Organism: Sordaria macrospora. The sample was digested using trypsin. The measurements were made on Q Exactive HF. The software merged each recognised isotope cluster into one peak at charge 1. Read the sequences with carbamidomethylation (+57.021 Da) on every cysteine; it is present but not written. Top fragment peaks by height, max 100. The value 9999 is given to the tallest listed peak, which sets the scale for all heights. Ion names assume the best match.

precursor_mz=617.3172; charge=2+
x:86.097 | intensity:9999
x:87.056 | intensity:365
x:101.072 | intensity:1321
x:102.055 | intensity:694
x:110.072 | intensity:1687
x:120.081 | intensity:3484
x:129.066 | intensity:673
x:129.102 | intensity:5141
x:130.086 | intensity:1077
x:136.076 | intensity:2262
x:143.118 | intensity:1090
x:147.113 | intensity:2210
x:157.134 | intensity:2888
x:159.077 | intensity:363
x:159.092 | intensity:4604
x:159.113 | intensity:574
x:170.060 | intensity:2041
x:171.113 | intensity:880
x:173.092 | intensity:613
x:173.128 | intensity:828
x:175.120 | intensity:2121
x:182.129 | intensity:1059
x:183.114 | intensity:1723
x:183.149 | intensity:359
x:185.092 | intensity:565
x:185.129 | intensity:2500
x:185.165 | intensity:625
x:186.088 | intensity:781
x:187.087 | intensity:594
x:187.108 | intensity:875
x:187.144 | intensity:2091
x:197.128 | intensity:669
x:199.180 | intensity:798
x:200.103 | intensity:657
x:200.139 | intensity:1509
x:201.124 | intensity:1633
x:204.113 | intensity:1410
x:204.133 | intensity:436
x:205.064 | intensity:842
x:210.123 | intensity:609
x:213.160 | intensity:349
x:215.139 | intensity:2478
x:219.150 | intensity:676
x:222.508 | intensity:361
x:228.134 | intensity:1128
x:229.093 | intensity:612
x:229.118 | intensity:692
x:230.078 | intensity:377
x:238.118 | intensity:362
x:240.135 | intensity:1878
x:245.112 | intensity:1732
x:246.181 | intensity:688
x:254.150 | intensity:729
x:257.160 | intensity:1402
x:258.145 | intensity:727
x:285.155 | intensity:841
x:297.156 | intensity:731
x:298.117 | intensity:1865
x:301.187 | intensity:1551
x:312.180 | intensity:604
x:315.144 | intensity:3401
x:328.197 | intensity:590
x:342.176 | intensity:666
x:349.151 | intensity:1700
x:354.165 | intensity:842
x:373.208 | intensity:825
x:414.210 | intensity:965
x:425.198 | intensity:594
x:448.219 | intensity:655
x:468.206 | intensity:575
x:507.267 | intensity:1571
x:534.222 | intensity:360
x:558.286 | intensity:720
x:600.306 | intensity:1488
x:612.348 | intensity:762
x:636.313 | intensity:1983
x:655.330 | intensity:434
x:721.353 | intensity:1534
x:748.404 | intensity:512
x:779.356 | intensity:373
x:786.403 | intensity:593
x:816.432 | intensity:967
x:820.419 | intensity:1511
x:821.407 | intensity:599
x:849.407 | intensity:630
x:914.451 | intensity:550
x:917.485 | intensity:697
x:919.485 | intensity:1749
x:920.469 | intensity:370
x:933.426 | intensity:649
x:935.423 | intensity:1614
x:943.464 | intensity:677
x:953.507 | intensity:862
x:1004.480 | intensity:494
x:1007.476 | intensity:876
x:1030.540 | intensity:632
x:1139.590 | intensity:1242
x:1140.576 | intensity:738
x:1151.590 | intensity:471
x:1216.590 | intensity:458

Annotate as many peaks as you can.
y(2) (245.112); y(3) (373.208); y(5) (558.286); y(6) (721.353); y(7) (820.419); y(8) (919.485); b(2) (315.144); b(3) (414.210); b(2)-NH3 (298.117); immonium Q (101.072); immonium E (102.055); immonium Y (136.076); immonium W (159.092)

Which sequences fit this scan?
  WQVVYGQKPE: firm, 99%

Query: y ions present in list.
y2, y3, y5, y6, y7 and y8.

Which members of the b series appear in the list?
b2 and b3.

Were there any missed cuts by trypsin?
None.